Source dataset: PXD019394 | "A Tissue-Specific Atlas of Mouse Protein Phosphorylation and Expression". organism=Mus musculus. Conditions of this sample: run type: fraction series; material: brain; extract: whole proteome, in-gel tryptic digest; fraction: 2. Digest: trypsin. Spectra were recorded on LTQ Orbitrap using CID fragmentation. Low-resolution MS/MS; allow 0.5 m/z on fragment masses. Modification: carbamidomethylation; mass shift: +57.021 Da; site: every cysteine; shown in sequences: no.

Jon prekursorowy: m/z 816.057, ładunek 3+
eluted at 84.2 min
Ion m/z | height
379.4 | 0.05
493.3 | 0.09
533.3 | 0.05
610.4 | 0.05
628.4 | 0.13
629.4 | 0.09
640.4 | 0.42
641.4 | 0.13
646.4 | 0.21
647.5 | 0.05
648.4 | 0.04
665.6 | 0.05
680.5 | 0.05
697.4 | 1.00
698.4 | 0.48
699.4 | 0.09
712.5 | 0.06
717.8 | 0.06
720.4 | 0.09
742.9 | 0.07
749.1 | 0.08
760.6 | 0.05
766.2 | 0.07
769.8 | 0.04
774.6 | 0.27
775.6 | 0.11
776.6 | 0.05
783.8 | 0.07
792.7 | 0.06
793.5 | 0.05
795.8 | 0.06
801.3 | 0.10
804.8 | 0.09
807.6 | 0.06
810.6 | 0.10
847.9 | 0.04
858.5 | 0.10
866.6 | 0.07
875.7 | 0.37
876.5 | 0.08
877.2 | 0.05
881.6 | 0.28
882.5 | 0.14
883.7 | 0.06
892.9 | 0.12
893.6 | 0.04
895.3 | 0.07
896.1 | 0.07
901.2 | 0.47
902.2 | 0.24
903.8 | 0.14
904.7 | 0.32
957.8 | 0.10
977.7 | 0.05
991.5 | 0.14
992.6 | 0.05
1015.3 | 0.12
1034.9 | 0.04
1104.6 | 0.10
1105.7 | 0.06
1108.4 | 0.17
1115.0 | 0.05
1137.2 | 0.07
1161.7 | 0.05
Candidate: SMSINLPM[Oxidation]SCLDSIALGFNFGR 99%
PTMs: oxidation on M8
Calculated mass: 2445.1491 Da
Bonds covered: 8 of 21
Protein: Microtubule-associated protein 2 (Map2, P20357)
Residues: 700-721
Precursor neutral mass: 2445.149 Da
Stretches of unproven order: S1-N5, P7-I14, A15-L16, G21-R22
Fragment ions:
379.4 → y3
493.3 → y4
533.3 → b5
628.4 → b6-H2O
640.4 → y5
641.4 → y5 isotope
646.4 → b6
647.5 → b6 isotope
680.5 → y6-NH3
697.4 → y6
698.4 → y6 isotope
717.8 → b13-H2O^2
774.6 → b14-H2O^2
875.7 → b16^2
881.6 → y8
882.5 → y8 isotope
901.2 → y16^2
957.8 → y17^2
1108.4 → b20^2